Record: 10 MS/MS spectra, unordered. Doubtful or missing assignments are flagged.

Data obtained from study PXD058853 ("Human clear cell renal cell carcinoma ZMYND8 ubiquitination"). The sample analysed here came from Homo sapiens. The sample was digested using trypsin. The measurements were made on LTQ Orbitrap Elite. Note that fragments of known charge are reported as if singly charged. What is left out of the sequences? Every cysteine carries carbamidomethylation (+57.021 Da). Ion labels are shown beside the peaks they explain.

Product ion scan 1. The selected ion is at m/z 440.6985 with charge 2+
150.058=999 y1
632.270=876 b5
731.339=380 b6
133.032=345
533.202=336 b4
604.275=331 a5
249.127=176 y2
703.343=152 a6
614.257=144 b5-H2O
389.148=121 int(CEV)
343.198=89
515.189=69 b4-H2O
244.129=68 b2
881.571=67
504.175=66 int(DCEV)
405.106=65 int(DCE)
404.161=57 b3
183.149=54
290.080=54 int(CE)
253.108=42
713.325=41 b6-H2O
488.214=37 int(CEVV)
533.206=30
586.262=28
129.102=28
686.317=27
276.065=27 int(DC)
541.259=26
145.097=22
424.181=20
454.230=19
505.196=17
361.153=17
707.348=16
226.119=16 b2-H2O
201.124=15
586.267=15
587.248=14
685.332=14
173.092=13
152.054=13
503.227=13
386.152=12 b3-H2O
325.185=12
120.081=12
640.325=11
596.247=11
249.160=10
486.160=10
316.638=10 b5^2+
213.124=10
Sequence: KDCEVVM, 98%
Share of listed intensity explained: 80%
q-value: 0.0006
Observed mass: 879.382 Da

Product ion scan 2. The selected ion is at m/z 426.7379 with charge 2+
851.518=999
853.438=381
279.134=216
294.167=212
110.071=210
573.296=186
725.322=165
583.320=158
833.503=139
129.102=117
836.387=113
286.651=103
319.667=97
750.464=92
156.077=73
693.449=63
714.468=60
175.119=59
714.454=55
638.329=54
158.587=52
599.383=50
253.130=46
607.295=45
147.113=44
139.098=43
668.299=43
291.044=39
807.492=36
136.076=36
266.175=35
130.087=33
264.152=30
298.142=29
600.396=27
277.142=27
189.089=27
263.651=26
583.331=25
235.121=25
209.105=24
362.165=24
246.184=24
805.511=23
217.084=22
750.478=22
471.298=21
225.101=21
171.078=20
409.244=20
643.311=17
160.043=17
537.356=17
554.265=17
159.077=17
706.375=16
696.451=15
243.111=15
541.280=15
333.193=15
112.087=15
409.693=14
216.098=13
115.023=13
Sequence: none found
Observed mass: 851.461 Da

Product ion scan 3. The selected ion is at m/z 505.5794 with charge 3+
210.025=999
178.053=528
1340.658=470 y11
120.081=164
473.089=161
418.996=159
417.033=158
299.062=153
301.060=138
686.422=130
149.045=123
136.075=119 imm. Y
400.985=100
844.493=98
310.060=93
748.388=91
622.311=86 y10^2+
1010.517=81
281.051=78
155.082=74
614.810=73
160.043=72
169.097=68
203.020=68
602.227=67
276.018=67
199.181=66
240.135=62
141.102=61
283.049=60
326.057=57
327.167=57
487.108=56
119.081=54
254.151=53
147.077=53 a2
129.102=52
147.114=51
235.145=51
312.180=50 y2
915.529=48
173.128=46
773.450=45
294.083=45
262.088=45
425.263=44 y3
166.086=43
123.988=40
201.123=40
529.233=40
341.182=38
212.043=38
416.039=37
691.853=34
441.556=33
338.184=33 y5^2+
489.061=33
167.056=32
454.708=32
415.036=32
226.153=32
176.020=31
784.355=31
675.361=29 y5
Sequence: SSPPQDVESYIHR, 45% / something else, 55%
Observed mass: 1513.716 Da

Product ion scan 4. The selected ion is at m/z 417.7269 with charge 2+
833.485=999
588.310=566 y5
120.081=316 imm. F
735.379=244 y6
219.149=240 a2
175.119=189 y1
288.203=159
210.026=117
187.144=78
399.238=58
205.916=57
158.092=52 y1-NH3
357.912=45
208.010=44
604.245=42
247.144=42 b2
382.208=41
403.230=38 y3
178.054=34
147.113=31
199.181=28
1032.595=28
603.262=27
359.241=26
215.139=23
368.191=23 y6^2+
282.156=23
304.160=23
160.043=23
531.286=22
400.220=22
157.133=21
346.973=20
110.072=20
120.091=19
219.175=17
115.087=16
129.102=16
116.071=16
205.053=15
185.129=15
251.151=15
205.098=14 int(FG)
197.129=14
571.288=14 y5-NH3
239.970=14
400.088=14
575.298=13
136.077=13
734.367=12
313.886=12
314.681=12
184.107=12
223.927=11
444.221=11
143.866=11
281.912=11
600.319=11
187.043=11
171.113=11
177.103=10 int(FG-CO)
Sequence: VFGQVER, 99%
Share of listed intensity explained: 43%
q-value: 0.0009
Observed mass: 833.439 Da

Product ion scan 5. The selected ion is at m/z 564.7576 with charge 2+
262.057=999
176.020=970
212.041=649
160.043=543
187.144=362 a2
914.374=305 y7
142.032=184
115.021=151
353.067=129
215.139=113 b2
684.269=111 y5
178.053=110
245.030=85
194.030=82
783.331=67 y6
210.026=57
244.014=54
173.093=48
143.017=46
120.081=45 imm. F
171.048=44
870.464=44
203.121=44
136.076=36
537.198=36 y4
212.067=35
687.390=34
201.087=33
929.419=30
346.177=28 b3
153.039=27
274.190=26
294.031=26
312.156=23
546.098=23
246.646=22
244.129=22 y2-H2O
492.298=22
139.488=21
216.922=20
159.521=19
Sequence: TIMVFCDDK, 65% / something else, 35%
Observed mass: 1127.501 Da

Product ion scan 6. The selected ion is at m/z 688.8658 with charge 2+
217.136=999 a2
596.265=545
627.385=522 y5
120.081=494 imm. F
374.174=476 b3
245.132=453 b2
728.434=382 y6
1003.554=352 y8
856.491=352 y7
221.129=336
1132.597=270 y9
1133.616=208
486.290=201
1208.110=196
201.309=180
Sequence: MLEFQTPELLR, 99%
Share of listed intensity explained: 72%
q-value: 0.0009
Observed mass: 1375.717 Da

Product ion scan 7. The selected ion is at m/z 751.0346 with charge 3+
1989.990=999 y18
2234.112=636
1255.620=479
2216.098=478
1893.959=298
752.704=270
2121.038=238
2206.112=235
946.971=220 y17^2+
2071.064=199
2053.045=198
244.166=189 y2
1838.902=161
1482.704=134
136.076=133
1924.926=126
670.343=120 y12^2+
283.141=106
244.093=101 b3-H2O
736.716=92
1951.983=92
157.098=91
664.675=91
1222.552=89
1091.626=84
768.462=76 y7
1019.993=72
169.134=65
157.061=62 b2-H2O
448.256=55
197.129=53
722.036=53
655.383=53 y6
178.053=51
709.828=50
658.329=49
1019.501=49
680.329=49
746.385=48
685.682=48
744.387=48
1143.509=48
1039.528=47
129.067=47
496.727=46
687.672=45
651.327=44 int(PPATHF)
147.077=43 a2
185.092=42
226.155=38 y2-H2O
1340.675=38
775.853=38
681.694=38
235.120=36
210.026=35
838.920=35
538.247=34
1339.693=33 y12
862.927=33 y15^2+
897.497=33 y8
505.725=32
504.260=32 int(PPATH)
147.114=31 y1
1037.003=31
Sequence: SSSPPATHFPDETEITNPVPK, 90%
Share of listed intensity explained: 28%
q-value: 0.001
Observed mass: 2250.082 Da

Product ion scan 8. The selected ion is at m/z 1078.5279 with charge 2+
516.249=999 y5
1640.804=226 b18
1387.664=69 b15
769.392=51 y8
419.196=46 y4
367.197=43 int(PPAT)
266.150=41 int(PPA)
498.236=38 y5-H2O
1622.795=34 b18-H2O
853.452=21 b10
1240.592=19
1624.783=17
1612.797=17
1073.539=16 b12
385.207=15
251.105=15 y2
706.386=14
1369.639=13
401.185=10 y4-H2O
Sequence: FPPLGGGGGIGYEANPGVPPATM, 90%
Share of listed intensity explained: 94%
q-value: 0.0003
Observed mass: 2155.041 Da

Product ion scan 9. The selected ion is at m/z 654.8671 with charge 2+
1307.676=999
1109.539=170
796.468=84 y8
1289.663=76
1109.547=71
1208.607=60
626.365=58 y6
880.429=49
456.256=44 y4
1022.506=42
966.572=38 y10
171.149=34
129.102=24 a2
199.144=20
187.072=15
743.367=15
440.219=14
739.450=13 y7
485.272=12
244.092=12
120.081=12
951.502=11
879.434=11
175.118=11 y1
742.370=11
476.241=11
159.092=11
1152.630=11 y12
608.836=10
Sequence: GVGEGLGLGLPSPR, 90%
Share of listed intensity explained: 14%
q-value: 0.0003
Observed mass: 1307.720 Da

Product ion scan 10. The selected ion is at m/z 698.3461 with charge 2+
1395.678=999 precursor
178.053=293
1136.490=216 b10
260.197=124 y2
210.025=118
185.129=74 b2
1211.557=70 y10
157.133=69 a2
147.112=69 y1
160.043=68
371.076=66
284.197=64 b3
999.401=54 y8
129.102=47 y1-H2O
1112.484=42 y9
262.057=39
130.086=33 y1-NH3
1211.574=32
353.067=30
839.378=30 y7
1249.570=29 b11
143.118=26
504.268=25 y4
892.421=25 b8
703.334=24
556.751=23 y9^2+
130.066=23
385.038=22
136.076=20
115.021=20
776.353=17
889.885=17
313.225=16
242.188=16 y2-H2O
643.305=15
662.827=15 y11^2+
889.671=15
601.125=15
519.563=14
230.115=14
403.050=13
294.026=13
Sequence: AIVICPTDEDLK + a sodium ion in place of a proton (+21.982 Da) (site open), 90%
Observed mass: 1394.678 Da